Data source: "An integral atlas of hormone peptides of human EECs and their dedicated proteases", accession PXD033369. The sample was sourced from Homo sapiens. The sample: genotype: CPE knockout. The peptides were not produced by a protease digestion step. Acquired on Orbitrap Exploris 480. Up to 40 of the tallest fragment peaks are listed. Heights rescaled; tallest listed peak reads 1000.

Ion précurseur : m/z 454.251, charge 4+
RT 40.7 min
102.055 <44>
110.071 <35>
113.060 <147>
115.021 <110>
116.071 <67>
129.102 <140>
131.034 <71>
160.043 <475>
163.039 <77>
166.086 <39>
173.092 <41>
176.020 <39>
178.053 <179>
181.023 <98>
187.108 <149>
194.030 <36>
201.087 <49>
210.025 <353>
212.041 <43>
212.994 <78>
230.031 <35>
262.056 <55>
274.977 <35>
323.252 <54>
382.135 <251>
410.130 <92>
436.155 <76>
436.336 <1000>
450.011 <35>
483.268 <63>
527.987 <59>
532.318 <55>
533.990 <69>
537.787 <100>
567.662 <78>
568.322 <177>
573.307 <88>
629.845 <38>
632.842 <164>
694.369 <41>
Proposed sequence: AEILELAGNAARDNKKT
Assignment confidence: 90%
Next best: none found
Modified residues: none
Calculated mass: 1812.9694 Da
Intensity explained: 10%
Backbone bonds with an ion: 5 of 16
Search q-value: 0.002
Fragment assignments:
102.055 <44> [y1-18]
110.071 <35> [n/a]
113.060 <147> [n/a]
115.021 <110> [n/a]
116.071 <67> [y2-17(2+)]
129.102 <140> [n/a]
131.034 <71> [n/a]
160.043 <475> [n/a]
163.039 <77> [n/a]
166.086 <39> [n/a]
173.092 <41> [a2]
176.020 <39> [n/a]
178.053 <179> [n/a]
181.023 <98> [n/a]
187.108 <149> [n/a]
194.030 <36> [n/a]
201.087 <49> [b2]
210.025 <353> [n/a]
212.041 <43> [n/a]
212.994 <78> [n/a]
230.031 <35> [n/a]
262.056 <55> [n/a]
274.977 <35> [n/a]
323.252 <54> [n/a]
382.135 <251> [n/a]
410.130 <92> [n/a]
436.155 <76> [n/a]
436.336 <1000> [n/a]
450.011 <35> [n/a]
483.268 <63> [n/a]
527.987 <59> [n/a]
532.318 <55> [n/a]
533.990 <69> [n/a]
537.787 <100> [y10(2+)]
567.662 <78> [n/a]
568.322 <177> [n/a]
573.307 <88> [y11(2+)]
629.845 <38> [y12(2+)]
632.842 <164> [n/a]
694.369 <41> [y13(2+)]